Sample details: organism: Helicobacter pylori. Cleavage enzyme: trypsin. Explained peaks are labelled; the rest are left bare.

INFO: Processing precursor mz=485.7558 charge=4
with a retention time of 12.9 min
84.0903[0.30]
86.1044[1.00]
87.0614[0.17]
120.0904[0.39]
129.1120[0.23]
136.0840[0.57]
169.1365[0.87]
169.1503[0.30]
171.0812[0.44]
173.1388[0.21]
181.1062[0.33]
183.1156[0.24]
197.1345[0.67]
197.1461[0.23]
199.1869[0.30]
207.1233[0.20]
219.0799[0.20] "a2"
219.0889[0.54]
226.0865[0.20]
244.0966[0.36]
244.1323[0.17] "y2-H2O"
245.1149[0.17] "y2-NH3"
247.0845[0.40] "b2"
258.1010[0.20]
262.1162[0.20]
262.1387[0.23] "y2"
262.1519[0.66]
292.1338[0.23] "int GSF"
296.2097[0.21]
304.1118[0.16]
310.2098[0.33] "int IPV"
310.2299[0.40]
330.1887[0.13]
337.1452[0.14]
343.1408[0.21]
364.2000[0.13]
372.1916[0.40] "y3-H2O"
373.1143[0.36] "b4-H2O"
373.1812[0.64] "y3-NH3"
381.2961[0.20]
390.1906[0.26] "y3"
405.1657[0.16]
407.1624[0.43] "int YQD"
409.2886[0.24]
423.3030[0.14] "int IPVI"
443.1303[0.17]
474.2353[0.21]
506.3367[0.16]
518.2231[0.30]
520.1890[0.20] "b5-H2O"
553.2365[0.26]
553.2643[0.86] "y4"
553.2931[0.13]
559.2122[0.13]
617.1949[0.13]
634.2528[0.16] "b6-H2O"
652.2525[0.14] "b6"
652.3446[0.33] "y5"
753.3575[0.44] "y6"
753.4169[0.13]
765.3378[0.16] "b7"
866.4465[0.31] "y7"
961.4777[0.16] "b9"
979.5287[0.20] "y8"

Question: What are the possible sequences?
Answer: DMGSFNIPVIITVYQDK (99%)

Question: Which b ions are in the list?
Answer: b2, b6, b7 and b9.

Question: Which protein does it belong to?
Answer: Large ribosomal subunit protein uL11 (rplK, P66052, Helicobacter pylori), residues 48 to 64.

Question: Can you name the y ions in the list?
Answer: y2, y3, y4, y5, y6, y7 and y8.

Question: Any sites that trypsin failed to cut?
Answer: None were missed.